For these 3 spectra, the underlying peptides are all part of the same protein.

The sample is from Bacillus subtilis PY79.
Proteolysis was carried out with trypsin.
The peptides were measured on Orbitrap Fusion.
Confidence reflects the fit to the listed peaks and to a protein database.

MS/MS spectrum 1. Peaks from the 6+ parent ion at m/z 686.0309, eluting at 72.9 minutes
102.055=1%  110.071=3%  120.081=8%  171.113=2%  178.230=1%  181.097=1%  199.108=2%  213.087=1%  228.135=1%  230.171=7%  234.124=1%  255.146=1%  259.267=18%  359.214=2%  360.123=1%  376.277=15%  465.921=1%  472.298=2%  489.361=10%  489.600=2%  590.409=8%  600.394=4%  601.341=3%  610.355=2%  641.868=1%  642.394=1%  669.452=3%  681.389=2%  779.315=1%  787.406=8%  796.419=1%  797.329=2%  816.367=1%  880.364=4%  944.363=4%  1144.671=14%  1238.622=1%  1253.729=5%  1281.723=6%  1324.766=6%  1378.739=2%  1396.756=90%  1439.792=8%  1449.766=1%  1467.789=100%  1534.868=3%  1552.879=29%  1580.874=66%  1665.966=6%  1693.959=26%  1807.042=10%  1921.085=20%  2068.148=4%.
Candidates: {"(+229.16)-EIEADK(+229.16)HDAIILNFANPDM(+15.99)VGHSGM(+15.99)VEPTIK(+229.16)": 0.99}
Explained peaks: 376.277 y1; 489.361 y2; 590.409 y3; 359.214 b1; 472.298 b2; 601.341 b3; 787.406 b5; 1144.671 b6; 1281.723 b7; 1396.756 b8; 1467.789 b9; 1580.874 b10; 1693.959 b11; 1807.042 b12; 1921.085 b13; 2068.148 b14; 669.452 y4-18; 1378.739 b8-18; 1449.766 b9-18; 1253.729 a7; 1439.792 a9; 1552.879 a10; 1665.966 a11; 171.113 internal PT-28; 181.097 internal PT-18; 199.108 internal PT; 213.087 internal PD; 228.135 internal LN; 360.123 internal PDM(+15.99); 610.355 internal DK(+229.16)H; 681.389 internal ADK(+229.16)H; 102.055 Imm-E; 110.071 Imm-H; 120.081 Imm-F; 230.171 whole tag

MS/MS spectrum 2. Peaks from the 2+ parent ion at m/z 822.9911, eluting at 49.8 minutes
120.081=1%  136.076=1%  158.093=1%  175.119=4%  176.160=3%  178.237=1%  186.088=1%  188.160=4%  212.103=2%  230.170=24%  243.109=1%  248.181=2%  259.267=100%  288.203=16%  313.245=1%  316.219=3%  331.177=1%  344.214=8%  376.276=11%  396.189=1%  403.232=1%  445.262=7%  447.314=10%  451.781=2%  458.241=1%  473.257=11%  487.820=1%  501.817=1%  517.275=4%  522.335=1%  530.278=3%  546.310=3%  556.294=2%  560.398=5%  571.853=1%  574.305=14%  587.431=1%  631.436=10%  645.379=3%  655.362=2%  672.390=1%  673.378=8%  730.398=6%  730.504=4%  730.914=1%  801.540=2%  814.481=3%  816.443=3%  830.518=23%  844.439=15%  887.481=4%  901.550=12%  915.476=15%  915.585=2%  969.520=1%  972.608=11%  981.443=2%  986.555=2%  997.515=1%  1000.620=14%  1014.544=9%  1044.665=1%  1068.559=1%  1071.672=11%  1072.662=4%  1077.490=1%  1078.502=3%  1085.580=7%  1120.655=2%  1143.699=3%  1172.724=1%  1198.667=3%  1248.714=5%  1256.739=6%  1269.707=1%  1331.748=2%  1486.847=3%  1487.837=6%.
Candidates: {"(+229.16)-NETVGNAVALAK(+229.16)": 0.99}
Explained peaks: 376.276 y1; 447.314 y2; 560.398 y3; 631.436 y4; 730.504 y5; 801.540 y6; 915.585 y7; 972.608 y8; 1071.672 y9; 1172.724 y10; 344.214 b1; 473.257 b2; 574.305 b3; 673.378 b4; 730.398 b5; 844.439 b6; 915.476 b7; 1014.544 b8; 1085.580 b9; 1198.667 b10; 1269.707 b11; 556.294 b3-18; 655.362 b4-18; 997.515 b8-17; 1068.559 b9-17; 316.219 a1; 445.262 a2; 546.310 a3; 645.379 a4; 816.443 a6; 887.481 a7; 986.555 a8; 814.481 parent-17^2+; 243.109 internal GNA; 230.170 whole tag

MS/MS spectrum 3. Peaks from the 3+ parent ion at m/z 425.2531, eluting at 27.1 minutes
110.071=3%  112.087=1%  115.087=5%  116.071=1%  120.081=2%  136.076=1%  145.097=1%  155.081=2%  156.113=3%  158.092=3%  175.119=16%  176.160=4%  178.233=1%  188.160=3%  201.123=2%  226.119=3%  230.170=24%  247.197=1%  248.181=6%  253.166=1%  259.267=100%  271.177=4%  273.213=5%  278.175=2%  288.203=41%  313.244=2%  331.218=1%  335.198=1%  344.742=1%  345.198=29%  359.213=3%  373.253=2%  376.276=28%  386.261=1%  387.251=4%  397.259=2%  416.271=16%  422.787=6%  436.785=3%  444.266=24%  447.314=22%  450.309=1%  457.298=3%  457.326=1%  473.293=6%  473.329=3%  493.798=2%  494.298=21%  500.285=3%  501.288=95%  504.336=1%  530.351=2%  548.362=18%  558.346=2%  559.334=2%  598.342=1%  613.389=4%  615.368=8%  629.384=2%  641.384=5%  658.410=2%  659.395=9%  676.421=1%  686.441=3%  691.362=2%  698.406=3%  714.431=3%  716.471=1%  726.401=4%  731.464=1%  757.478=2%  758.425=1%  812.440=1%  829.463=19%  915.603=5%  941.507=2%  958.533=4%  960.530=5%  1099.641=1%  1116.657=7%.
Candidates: {"(+229.16)-DVGPQTAK(+229.16)": 0.90}
Explained peaks: 376.276 y1; 447.314 y2; 548.362 y3; 676.421 y4; 345.198 b1; 444.266 b2; 501.288 b3; 598.342 b4; 726.401 b5; 530.351 y3-18; 658.410 y4-18; 659.395 y4-17; 416.271 a2; 473.293 a3; 698.406 a5; 155.081 internal GP; 226.119 internal PQ; 230.170 whole tag

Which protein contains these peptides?
2,3-bisphosphoglycerate-independent phosphoglycerate mutase (gpmI, P39773).

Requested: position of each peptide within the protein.
NETVGNAVALAK (18-29), DVGPQTAK (154-161), EIEADKHDAIILNFANPDMVGHSGMVEPTIK (386-416).

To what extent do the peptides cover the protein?
The peptides include 51 of the 511 residues of the protein (10%).